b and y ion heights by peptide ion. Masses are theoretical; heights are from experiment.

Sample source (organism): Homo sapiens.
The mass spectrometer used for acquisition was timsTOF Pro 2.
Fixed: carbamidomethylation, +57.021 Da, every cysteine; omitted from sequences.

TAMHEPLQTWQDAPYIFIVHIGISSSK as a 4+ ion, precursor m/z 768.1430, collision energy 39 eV
#1 346.203, 32 y7²⁺
#2 408.209, 19 y4
#3 441.191, 32 b4
#4 454.718, 67 b8²⁺
#5 505.242, 32 b9²⁺
#6 521.293, 57 y5
#7 570.234, 90 b5
#8 578.314, 54 y6
#9 594.343, 66 y11²⁺
#10 598.282, 27 b10²⁺
#11 650.885, 37 y12²⁺
#12 662.311, 48 b11²⁺
#13 667.287, 34 b6
#14 691.398, 17 y7
#15 719.825, 43 b12²⁺
#16 732.417, 68 y13²⁺
#17 755.343, 44 b13²⁺
#18 780.371, 25 b7
#19 780.943, 54 y14²⁺
#20 816.461, 79 y15²⁺
#21 828.457, 75 y8
#22 873.975, 76 y16²⁺
#23 908.429, 100 b8
#24 927.526, 21 y9
#25 938.004, 58 y17²⁺
#26 1009.477, 31 b9
#27 1031.044, 58 y18²⁺
#28 1040.610, 28 y10
#29 1081.568, 38 y19²⁺
#30 1145.597, 39 y20²⁺
#31 1187.678, 27 y11
#32 1195.556, 64 b10
#33 1323.615, 39 b11
#34 1463.826, 17 y13
#35 1509.679, 32 b13
#36 1631.916, 4 y15

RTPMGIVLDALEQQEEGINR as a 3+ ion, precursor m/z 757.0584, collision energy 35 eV
#1 258.156, 26 b2
#2 289.162, 47 y2
#3 378.215, 32 b7²⁺
#4 402.246, 21 y3
#5 423.209, 36 y7²⁺
#6 434.757, 36 b8²⁺
#7 459.267, 71 y4
#8 486.249, 24 b4
#9 487.239, 56 y8²⁺
#10 492.271, 60 b9²⁺
#11 527.789, 49 b10²⁺
#12 543.271, 16 b5
#13 551.760, 43 y9²⁺
#14 584.331, 27 b11²⁺
#15 588.310, 40 y5
#16 608.302, 36 y10²⁺
#17 648.853, 46 b12²⁺
#18 656.355, 100 b6
#19 712.882, 37 b13²⁺
#20 717.353, 86 y6
#21 755.423, 53 b7
#22 757.876, 57 y13²⁺
#23 776.911, 25 b14²⁺
#24 841.433, 46 b15²⁺
#25 845.411, 37 y7
#26 868.507, 23 b8
#27 905.954, 8 b16²⁺
#28 934.465, 27 b17²⁺
#29 957.983, 3 y17²⁺
#30 973.470, 57 y8
#31 983.534, 31 b9
#32 991.007, 35 b18²⁺
#33 1006.510, 41 y18²⁺
#34 1054.571, 34 b10
#35 1102.512, 49 y9
#36 1167.655, 23 b11
#37 1215.596, 32 y10
#38 1296.698, 43 b12
#39 1401.661, 21 y12
#40 1424.757, 9 b13

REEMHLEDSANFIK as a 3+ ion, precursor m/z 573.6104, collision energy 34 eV
#1 260.197, 7 y2
#2 286.151, 29 b2
#3 342.150, 30 b5²⁺
#4 398.692, 34 b6²⁺
#5 407.265, 13 y3
#6 415.194, 24 b3
#7 463.213, 31 b7²⁺
#8 520.727, 64 b8²⁺
#9 546.234, 20 b4
#10 564.243, 37 b9²⁺
#11 599.761, 31 b10²⁺
#12 652.819, 17 y11²⁺
#13 656.783, 100 b11²⁺
#14 679.377, 25 y6
#15 683.293, 40 b5
#16 717.340, 7 y12²⁺
#17 730.317, 16 b12²⁺
#18 794.404, 14 y7
#19 796.377, 11 b6
#20 923.447, 23 y8
#21 925.420, 15 b7
#22 1036.531, 7 y9
#23 1040.447, 13 b8
#24 1198.516, 17 b10
#25 1312.559, 12 b11
#26 1459.627, 12 b12

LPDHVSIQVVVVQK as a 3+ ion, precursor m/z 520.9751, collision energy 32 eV
#1 275.171, 24 y2
#2 286.692, 42 y5²⁺
#3 325.169, 27 b6²⁺
#4 326.171, 28 b3
#5 374.240, 38 y3
#6 381.711, 25 b7²⁺
#7 400.255, 15 y7²⁺
#8 445.740, 37 b8²⁺
#9 463.230, 33 b4
#10 473.308, 58 y4
#11 495.274, 16 b9²⁺
#12 562.298, 30 b5
#13 572.377, 50 y5
#14 618.377, 32 y11²⁺
#15 649.330, 100 b6
#16 671.445, 84 y6
#17 724.417, 39 y13²⁺
#18 762.414, 19 b7
#19 799.504, 53 y7
#20 890.473, 33 b8
#21 912.588, 18 y8
#22 989.541, 32 b9
#23 999.620, 14 y9
#24 1088.610, 9 b10
#25 1098.688, 10 y10
#26 1187.678, 17 b11

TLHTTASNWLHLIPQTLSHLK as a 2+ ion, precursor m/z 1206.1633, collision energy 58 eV
#1 397.256, 60 y3
#2 453.246, 41 b4
#3 484.288, 79 y4
#4 554.293, 99 b5
#5 625.330, 62 b6
#6 698.420, 52 y6
#7 712.362, 51 b7
#8 826.405, 48 b8
#9 923.531, 100 y8
#10 1012.485, 89 b9
#11 1036.615, 94 y9
#12 1125.569, 65 b10
#13 1149.699, 80 y10
#14 1262.628, 92 b11
#15 1286.758, 75 y11
#16 1375.712, 51 b12
#17 1488.796, 28 b13

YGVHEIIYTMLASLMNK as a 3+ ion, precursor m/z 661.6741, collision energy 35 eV
#1 261.156, 63 y2
#2 538.774, 44 b9²⁺
#3 586.262, 23 b5
#4 592.312, 33 y5
#5 663.349, 100 y6
#6 776.433, 28 y7
#7 812.430, 63 b7
#8 907.474, 49 y8

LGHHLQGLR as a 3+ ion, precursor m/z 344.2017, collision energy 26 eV
#1 279.661, 67 b5²⁺
#2 308.172, 49 b3
#3 362.217, 100 y6²⁺
#4 430.746, 75 y7²⁺
#5 445.231, 35 b4
#6 473.283, 71 y4
#7 586.367, 60 y5
#8 723.426, 63 y6

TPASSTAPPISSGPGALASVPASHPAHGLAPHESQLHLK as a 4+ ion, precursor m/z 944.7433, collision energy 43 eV
#1 397.256, 72 y3
#2 616.294, 57 b7
#3 923.483, 71 b10
#4 965.506, 100 y18²⁺
#5 1014.032, 80 y19²⁺
#6 1063.566, 71 y20²⁺
#7 1142.601, 39 y22²⁺
#8 1154.569, 67 b13
#9 1155.590, 42 b26²⁺
#10 1199.143, 8 y23²⁺
#11 1383.725, 38 y28²⁺